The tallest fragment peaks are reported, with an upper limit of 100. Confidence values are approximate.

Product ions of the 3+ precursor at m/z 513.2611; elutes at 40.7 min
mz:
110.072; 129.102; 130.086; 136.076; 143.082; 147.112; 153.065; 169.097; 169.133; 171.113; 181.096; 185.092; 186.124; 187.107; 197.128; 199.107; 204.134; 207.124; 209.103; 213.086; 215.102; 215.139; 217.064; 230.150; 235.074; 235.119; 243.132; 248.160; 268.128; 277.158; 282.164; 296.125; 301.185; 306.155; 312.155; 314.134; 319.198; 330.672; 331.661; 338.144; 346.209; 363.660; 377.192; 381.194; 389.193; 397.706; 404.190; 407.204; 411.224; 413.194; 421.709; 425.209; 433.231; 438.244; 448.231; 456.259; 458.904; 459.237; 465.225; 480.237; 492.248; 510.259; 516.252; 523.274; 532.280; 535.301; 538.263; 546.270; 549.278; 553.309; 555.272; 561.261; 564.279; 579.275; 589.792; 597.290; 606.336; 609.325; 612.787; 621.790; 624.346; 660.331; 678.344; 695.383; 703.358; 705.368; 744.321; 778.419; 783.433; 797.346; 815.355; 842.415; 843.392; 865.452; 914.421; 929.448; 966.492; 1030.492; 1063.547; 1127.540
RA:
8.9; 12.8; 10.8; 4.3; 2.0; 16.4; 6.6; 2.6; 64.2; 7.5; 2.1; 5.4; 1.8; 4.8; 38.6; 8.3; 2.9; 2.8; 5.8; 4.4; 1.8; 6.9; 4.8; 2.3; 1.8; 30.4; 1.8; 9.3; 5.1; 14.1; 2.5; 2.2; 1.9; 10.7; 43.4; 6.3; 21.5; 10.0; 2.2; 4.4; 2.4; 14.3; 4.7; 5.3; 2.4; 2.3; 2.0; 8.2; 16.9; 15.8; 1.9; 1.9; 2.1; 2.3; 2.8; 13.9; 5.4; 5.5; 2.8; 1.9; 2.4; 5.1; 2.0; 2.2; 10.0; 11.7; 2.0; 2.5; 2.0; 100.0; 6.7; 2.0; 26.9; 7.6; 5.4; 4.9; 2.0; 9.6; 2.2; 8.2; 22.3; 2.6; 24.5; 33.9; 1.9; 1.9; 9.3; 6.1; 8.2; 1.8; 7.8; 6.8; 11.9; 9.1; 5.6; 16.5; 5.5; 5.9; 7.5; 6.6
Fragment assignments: 147.112: y1+, 248.160: y2+, 319.198: y3+, 456.259: y4+, 553.309: y5+, 277.158: y5++, 624.346: y6+, 695.383: y7+, 842.415: y8+, 421.709: y8++, 929.448: y9+, 465.225: y9++, 1030.492: y10+, 1127.540: y11+, 564.279: y11++, 621.790: y12++, 480.237: y14+++, 197.128: b2+, 411.224: b4+, 609.325: b6+, 843.392: b8+, 914.421: b9+, 129.102: y1-H2O+, 130.086: y1-NH3+, 230.150: y2-H2O+, 301.185: y3-H2O+, 438.244: y4-H2O+, 535.301: y5-H2O+, 606.336: y6-H2O+, 778.419: y8-CH4SO+, 413.194: y8-NH3++, 865.452: y9-CH4SO+, 433.231: y9-CH4SO++, 1063.547: y11-CH4SO+, 532.280: y11-CH4SO++, 555.272: y11-H2O++, 589.792: y12-CH4SO++, 612.787: y12-H2O++, 678.344: b7-H2O+, 169.133: a2+, 143.082: internal AA, 169.097: internal AP, 171.113: internal PT-CO, 181.096: internal PT-H2O, 185.092: internal DP-CO, 187.107: internal VD-CO, 199.107: internal PT, 207.124: internal PH-CO, 209.103: internal HA, 213.086: internal DP, 215.102: internal VD, 217.064: internal SM(ox)-H2O, 235.074: internal SM(ox), 235.119: internal PH, 296.125: internal DPT-H2O, 306.155: internal APH, 312.155: internal PVD, 314.134: internal DPT, 377.192: internal AAPH, 407.204: internal PHAT, 510.259: internal PVDPT, 597.290: internal PVDPTS, 110.072: immonium H
Peptide call: VPVDPTSM(ox)AAPHATK [firm, 99%]
Modifications: oxidation on M8
Mass error: +0.5 ppm
Explained intensity: 83%
Cleavages seen: 14 of 14
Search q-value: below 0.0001
Source protein: DJ-1/PfpI domain-containing protein (CHLRE_01g004900v5, A0A2K3E4Y8)
Precursor neutral mass: 1536.761 Da
Order not fixed by the main ion series: none

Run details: Organism(s): Chlamydomonas reinhardtii. Soluble secretome of mating Chlamydomonas reinhardtii gametes (plus and minus mixed) was analysed to find proteases and cleaved extracellular matrix proteins such as pherophorins. Proteins were fractionated by SDS-PAGE gel slices and identified by LC-MS/MS. Runs are replicate secretome preparations without a comparison between conditions. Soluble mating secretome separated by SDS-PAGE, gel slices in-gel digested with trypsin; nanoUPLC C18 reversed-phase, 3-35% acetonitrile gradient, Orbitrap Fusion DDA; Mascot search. Conditions of this sample: material: soluble secretome of mating gametes; extract: SDS-PAGE gel slice, tryptic digest. The proteins were cleaved with trypsin. The experiment used Orbitrap Fusion as its mass spectrometer.